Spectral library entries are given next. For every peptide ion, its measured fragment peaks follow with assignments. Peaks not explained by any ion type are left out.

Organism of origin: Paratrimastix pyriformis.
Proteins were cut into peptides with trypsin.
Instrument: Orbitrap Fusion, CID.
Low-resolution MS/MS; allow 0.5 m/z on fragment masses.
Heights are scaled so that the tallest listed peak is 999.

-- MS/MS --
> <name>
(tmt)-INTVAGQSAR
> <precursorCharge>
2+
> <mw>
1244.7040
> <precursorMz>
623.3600
m/e  I(rel)  Annotation
315.28  214  a1
343.22  316  b1
457.21  159  b2
518.21  129  y5
530.27  79  a3
558.29  206  b3
589.27  293  y6
614.23  549  precursor-18(2+)
657.34  452  b4
688.25  190  y7
728.38  360  b5
785.39  129  b6
789.29  203  y8
885.33  44  y9-18
886.33  62  y9-17
903.46  999  y9
913.55  258  b7
982.54  46  b8-18
1000.45  129  b8
1053.58  71  b9-18
1071.57  163  b9
Conf.: 99%

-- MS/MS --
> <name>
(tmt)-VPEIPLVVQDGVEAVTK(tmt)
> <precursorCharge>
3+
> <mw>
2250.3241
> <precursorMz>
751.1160
m/e  I(rel)  Annotation
329.30  117  b1
376.26  505  y1
377.19  128  y1+i
477.32  741  y2
478.36  137  y2+i
538.91  36  b8(2+)
576.37  235  y3
577.43  69  y3+i
647.30  169  y4
648.36  49  y4+i
668.39  134  b4
669.31  67  b4+i
689.00  160  b11(2+)
776.67  220  y5
838.83  674  b14(2+)
878.55  33  b6
888.35  922  b15(2+)
929.65  61  b16-18(2+)
938.92  999  b16(2+)
977.65  116  b7
978.65  69  b7+i
1076.78  70  b8
Conf.: 99%

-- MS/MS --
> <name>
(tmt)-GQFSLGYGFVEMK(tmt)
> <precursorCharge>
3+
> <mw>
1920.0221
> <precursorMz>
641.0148
m/e  I(rel)  Annotation
368.35  100  y4(2+)
376.29  690  y1
377.19  72  y1+i
410.16  38  b6(2+)
415.27  38  b2
491.73  139  b7(2+)
507.34  726  y2
508.45  78  y2+i
520.38  510  b8(2+)
562.28  123  b3
580.19  131  y8(2+)
584.86  67  b9-18(2+)
593.86  868  b9(2+)
618.31  330  y3-18
631.36  70  b4-18
636.31  286  y3
698.82  39  b11-18(2+)
707.97  999  b11(2+)
717.40  35  y4-18
735.47  350  y4
744.34  42  b5-18
762.49  102  b5
773.49  554  b12(2+)
819.50  178  b6
882.61  54  y5
939.55  58  y6
982.52  171  b7
983.59  43  b7+i
1039.48  270  b8
1040.45  98  b8+i
1186.69  165  b9
1187.78  48  b9+i
Conf.: 99%

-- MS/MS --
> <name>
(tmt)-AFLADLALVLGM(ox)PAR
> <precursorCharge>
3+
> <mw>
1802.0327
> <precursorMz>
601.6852
m/e  I(rel)  Annotation
343.03  149  y3
380.23  221  y7(2+)
466.32  236  b7(2+)
490.17  92  y4
522.77  617  b8(2+)
547.24  999  y5
548.13  221  y5+i
572.29  976  b9(2+)
628.79  582  b10(2+)
657.29  104  b11(2+)
660.11  204  y6
730.88  240  b12(2+)
747.04  77  b5
860.19  69  b6
931.48  92  b7
Conf.: 99%

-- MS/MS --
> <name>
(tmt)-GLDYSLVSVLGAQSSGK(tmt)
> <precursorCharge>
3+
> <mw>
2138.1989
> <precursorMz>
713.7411
m/e  I(rel)  Annotation
376.25  189  y1
433.32  647  y2
434.34  95  y2+i
489.18  99  y8(2+) or b7(2+)
520.28  475  y3
521.42  164  y3+i
607.24  386  y4
608.34  116  y4+i
639.33  349  b10(2+)
667.28  420  b11(2+)
703.11  694  b12(2+)
735.37  160  y5
767.13  165  b13(2+)
810.75  999  b14(2+)
863.39  210  y7
864.47  132  y7+i
878.38  161  b6
882.55  92  b16(2+)
977.56  159  b7
Conf.: 99%